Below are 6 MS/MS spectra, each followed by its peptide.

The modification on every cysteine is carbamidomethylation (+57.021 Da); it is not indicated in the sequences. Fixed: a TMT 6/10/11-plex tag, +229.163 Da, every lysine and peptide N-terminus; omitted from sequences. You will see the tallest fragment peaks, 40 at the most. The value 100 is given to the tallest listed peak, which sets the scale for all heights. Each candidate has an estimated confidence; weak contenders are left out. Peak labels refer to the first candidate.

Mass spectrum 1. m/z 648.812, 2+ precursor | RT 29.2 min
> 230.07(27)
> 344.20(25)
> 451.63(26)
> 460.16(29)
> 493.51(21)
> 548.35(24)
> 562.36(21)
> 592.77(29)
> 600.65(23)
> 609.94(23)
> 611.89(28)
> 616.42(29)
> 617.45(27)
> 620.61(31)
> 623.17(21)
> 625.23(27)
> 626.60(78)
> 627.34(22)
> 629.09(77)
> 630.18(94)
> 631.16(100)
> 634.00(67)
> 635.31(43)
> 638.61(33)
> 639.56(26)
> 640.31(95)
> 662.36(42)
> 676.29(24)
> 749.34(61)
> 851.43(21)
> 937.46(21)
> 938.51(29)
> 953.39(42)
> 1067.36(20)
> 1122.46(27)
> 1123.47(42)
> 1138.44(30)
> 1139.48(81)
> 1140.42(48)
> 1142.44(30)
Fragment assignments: 548.35 y5 | 635.31 y6 | 953.39 y9 | 344.20 b1 | 662.36 b4 | 749.34 b5 | 937.46 b7 | 1122.46 b9
Proposed peptide: NCSASTSQGR
Estimated confidence: secure, 99%
Runners-up: nothing close
Elemental formula: C46[13C]4H86N17[15N]O20S | Calculated monoisotopic mass: 1295.6091 Da | Cleavages seen: 5 of 9 | From protein: ADP-ribosylation factor-like protein 6-interacting protein 4 (ARL6IP4, Q66PJ3)

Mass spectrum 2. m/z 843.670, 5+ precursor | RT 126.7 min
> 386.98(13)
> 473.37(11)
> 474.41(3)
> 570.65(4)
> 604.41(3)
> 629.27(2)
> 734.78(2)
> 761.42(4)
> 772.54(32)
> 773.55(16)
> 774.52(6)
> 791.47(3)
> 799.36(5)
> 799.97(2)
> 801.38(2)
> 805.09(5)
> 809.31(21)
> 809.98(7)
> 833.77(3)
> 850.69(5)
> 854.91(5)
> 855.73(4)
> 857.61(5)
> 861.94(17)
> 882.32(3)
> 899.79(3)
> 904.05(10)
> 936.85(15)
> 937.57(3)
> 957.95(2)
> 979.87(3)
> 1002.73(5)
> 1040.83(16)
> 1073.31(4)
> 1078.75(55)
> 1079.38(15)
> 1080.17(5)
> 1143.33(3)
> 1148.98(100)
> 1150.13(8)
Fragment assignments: 473.37 y2 | 604.41 y3 | 772.54 y5 | 386.98 y5 2+ | 861.94 y13 2+ | 1148.98 y18 2+ | 1078.75 y8-H2O or b27 3+ | 474.41 y2 13C | 773.55 y5 13C
Proposed peptide: RPLHPALNQPGGLQPLSFQNPVYHLNNPIPAMPK
Estimated confidence: probable, 90%
Runners-up: nothing close
Elemental formula: C188[13C]8H307N51[15N]2O48S | Calculated monoisotopic mass: 4213.3141 Da | Cleavages seen: 5 of 33 | From protein: Ras GTPase-activating protein nGAP (RASAL2, Q9UJF2)

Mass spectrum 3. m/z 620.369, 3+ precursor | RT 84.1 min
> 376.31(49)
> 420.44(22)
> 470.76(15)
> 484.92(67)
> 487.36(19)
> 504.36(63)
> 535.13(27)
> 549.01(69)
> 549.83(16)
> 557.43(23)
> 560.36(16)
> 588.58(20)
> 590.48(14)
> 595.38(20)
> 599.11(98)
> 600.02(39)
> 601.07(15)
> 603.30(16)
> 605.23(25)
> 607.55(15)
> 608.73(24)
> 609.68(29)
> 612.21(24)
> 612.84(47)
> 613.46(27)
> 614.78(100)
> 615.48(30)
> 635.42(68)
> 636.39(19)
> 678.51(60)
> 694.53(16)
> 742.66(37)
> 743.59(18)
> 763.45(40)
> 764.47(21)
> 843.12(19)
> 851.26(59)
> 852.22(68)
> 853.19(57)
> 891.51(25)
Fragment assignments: 376.31 y1 | 504.36 y2 | 635.42 y3 | 763.45 y4 | 891.51 y5 | 420.44 b5 2+ | 484.92 b6 2+ | 549.01 b7 2+ | 612.84 b8 2+ | 678.51 b9 2+ | 742.66 b10 2+ | 487.36 y2-NH3 | 694.53 b4-NH3 | 614.78 parent-H2O 3+ | 636.39 y3 13C | 764.47 y4 13C
Proposed peptide: RLLVQEQQMQK
Estimated confidence: secure, 99%
Runners-up: nothing close
Elemental formula: C75[13C]8H145N21[15N]2O22S | Calculated monoisotopic mass: 1858.0864 Da | Cleavages seen: 6 of 10 | From protein: Ras GTPase-activating protein nGAP (RASAL2, Q9UJF2)

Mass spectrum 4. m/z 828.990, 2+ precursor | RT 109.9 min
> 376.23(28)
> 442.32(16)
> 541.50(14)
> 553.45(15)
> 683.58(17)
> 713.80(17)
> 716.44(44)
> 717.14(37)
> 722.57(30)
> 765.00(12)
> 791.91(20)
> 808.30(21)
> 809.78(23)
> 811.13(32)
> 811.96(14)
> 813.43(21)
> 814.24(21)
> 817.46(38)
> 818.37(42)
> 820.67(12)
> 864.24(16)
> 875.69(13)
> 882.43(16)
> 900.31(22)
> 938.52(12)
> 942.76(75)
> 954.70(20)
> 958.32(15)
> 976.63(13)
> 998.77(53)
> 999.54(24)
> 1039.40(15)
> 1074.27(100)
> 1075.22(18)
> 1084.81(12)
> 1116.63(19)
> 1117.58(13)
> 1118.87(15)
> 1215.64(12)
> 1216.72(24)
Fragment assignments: 376.23 y1 | 1116.63 y7 | 1215.64 y8 | 442.32 b2 | 541.50 b3 | 938.52 b7-NH3 | 1117.58 y7 13C
Proposed peptide: LVVATQNYYK
Estimated confidence: probable, 90%
Runners-up: nothing close
Elemental formula: C72[13C]8H127N15[15N]2O20 | Calculated monoisotopic mass: 1655.9652 Da | Cleavages seen: 3 of 9 | From protein: AP-4 complex accessory subunit RUSC2 (RUSC2, Q8N2Y8)

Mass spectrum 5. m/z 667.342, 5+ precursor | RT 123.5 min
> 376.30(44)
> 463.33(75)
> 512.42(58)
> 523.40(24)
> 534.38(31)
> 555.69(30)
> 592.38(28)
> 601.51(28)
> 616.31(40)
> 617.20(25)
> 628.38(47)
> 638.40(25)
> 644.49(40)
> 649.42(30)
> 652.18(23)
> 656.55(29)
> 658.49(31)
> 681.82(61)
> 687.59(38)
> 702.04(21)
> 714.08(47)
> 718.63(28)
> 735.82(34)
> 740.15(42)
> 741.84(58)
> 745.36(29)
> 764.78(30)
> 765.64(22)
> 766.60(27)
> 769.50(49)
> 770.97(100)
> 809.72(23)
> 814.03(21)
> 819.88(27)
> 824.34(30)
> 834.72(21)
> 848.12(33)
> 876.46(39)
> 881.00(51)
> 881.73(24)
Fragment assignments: 376.30 y1 | 463.33 y2 | 592.38 y3 | 601.51 y13 3+ | 644.49 y14 3+ | 687.59 y15 3+ | 741.84 y16 3+ | 770.97 y17 3+ | 819.88 y18 3+ | 616.31 b4 | 745.36 b5 | 876.46 b6 | 702.04 b10 2+
Proposed peptide: GEVTEMFSYEESNPKDPAAVTESK
Estimated confidence: secure, 99%
Runners-up: nothing close
Elemental formula: C137[13C]12H233N30[15N]3O50S | Calculated monoisotopic mass: 3331.6738 Da | Cleavages seen: 11 of 23 | From protein: Signal peptide peptidase (HM13, Q8TCT9)

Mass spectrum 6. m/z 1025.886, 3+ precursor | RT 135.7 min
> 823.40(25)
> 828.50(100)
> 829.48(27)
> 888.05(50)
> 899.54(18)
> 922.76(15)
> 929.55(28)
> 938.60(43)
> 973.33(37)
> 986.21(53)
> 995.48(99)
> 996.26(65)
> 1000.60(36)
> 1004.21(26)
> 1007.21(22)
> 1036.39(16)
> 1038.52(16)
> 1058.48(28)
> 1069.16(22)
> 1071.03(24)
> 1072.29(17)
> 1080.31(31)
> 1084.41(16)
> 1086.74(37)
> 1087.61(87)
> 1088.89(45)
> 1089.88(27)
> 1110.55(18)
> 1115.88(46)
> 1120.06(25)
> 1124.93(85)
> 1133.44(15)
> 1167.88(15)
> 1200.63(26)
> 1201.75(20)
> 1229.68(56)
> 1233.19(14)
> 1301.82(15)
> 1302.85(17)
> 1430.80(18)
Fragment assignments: 828.50 y7 | 899.54 y8 | 1000.60 y9 | 1087.61 y10 | 1200.63 y11 | 1301.82 y12 | 1430.80 y13 | 1086.74 b8 | 823.40 b13 2+ | 888.05 b14 2+ | 938.60 b15 2+ | 1038.52 b17 2+ | 1088.89 b18 2+ | 1124.93 b19 2+ | 1229.68 b21 2+ | 929.55 b15-H2O 2+ | 986.21 b16-H2O 2+ | 995.48 y18 2+ or b16 2+ | 829.48 y7 13C | 1201.75 y11 13C
Proposed peptide: RPLGNFTAPPTYTETLSTAPLASWVR
Estimated confidence: probable, 90%
Runners-up: nothing close
Elemental formula: C138[13C]4H220N35[15N]O40 | Calculated monoisotopic mass: 3074.6392 Da | Cleavages seen: 9 of 25 | From protein: Synaptopodin (SYNPO, Q8N3V7)

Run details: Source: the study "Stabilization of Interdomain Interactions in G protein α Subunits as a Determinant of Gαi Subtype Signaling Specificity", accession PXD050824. In terms of species, the sample is from Homo sapiens. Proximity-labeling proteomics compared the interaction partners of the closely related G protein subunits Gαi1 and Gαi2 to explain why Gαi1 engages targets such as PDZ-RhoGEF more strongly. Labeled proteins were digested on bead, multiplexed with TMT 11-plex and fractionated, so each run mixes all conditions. Digestion protease: trypsin. How were the spectra acquired? On Orbitrap Fusion, using CID. Low-resolution MS/MS; allow 0.5 m/z on fragment masses.